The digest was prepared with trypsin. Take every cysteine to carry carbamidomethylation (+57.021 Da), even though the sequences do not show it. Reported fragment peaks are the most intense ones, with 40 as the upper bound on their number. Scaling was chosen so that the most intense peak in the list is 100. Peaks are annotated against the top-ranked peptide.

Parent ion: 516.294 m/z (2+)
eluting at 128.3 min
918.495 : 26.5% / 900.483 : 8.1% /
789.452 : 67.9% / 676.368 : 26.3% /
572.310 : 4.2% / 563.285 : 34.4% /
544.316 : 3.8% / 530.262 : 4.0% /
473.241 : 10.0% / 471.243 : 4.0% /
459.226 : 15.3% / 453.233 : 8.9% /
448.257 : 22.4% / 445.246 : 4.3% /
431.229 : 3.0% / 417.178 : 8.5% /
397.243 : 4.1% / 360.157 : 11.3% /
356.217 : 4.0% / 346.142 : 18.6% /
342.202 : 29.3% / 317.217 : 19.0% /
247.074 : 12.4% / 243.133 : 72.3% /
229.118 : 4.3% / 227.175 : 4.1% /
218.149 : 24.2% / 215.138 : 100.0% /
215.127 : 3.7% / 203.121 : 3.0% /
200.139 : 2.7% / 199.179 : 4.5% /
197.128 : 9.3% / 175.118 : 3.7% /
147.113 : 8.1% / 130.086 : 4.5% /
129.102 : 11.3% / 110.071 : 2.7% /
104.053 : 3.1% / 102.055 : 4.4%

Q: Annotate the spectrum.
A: y1 +K (147.113); y2 +A (218.149); y3 +V (317.217); y4 +M (448.257); y5 +D (563.285); y6 +L (676.368); y7 +L (789.452); y8 +E (918.495); b2 +IE (243.133); b3 +L (356.217); y1-H2O (129.102); y1-NH3 (130.086); y2-H2O (200.139); y4-NH3 (431.229); y8-H2O (900.483); a2 (215.138); LL-CO internal (199.179); LL internal (227.175); LD internal (229.118); DM internal (247.074); LLD internal (342.202); DMV internal (346.142); LDM internal (360.157); DMVA internal (417.178); LDMV internal (459.226); ELLD internal (471.243); LLDM internal (473.241); Imm-E (102.055); Imm-M (104.053)

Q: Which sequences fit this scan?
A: IELLDMVAK, very high, 99%

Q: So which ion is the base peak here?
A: m/z 215.138 is due to a2, that is, the first 2 residues (IE), charge 1+, minus CO.